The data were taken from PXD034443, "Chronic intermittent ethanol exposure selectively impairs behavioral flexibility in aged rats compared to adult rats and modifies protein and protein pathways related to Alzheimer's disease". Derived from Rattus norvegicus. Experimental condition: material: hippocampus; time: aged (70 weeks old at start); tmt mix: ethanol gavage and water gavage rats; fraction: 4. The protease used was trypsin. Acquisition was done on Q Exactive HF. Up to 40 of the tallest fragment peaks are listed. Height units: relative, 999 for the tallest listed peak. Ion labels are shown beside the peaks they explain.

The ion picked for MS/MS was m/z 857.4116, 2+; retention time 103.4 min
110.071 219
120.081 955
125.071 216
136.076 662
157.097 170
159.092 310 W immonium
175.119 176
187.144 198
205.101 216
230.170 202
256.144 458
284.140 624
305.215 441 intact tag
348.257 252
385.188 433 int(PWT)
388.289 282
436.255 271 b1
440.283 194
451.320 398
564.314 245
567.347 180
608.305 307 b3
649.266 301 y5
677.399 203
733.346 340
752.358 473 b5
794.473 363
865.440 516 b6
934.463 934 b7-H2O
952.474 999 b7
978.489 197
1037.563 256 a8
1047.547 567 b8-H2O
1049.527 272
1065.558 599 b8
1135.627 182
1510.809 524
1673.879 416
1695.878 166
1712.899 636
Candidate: (tmtpro)-MGDSGLSLPWTMD, probability 0.99
PTMs: a TMTpro tag on the N-terminus | Elemental formula: C68[13C]7H117N15[15N]2O24S2 | Calculated mass: 1712.8074 Da | Precursor mass error: +0.7 ppm | Matched intensity: 42% | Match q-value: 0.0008 | Residues whose order the peaks leave open: G2-D3, S4-G5, P9-D13